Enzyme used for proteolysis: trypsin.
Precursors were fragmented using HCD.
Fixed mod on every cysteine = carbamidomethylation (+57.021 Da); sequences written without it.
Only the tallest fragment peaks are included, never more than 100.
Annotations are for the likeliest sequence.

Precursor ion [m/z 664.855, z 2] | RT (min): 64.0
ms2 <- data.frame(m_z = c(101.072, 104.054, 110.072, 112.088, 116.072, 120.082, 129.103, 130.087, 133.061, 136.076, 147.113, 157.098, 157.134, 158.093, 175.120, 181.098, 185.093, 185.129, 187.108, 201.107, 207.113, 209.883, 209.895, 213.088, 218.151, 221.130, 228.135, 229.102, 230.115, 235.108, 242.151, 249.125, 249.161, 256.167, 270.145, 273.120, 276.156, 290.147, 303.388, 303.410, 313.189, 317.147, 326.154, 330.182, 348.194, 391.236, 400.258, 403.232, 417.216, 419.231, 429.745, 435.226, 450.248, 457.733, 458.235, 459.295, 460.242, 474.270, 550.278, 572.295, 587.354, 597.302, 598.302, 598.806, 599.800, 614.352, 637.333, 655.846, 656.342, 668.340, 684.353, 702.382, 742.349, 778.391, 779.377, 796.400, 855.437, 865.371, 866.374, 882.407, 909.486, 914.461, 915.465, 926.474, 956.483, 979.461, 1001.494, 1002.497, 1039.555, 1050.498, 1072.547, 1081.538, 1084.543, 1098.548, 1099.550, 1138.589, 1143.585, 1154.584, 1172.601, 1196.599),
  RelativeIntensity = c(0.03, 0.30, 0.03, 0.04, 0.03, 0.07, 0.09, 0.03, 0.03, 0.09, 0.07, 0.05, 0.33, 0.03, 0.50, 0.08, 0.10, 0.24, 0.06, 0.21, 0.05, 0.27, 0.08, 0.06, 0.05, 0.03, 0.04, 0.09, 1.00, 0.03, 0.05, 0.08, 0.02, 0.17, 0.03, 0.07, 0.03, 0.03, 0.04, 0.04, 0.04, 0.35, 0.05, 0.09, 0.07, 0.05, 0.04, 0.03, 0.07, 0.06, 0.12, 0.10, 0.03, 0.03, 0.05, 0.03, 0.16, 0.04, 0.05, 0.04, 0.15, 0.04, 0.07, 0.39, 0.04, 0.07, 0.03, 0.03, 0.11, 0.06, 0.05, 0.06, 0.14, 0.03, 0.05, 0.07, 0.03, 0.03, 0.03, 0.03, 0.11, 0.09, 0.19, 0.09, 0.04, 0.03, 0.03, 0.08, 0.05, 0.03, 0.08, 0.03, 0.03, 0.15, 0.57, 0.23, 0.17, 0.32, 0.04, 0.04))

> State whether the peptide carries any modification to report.
No.

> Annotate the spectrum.
175.120 -> y1, 290.147 -> y2, 403.232 -> y3, 474.270 -> y4, 587.354 -> y5, 702.382 -> y6, 429.745 -> y7²⁺, 228.135 -> b2, 742.349 -> b6, 855.437 -> b7, 926.474 -> b8, 1039.555 -> b9, 1154.584 -> b10, 158.093 -> y1-NH3, 273.120 -> y2-NH3, 956.483 -> y8-NH3, 1084.543 -> y9-NH3, 599.800 -> y10-NH3²⁺, 655.846 -> precursor-H2O²⁺, 656.342 -> precursor-NH3²⁺, 101.072 -> Q immonium, 112.088 -> R-NH3 immonium

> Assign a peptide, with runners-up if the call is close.
LNQDRDLALDR 99%
Further peaks fit a co-eluting peptide: MPPSPNEDQIAK, charge 2, m/z 663.83; its peaks: 147.113 -> y1, 218.151 -> y2, 229.102 -> b2, 326.154 -> b3, 459.295 -> y4, 914.461 -> y8, 1001.494 -> y9, 1098.548 -> y10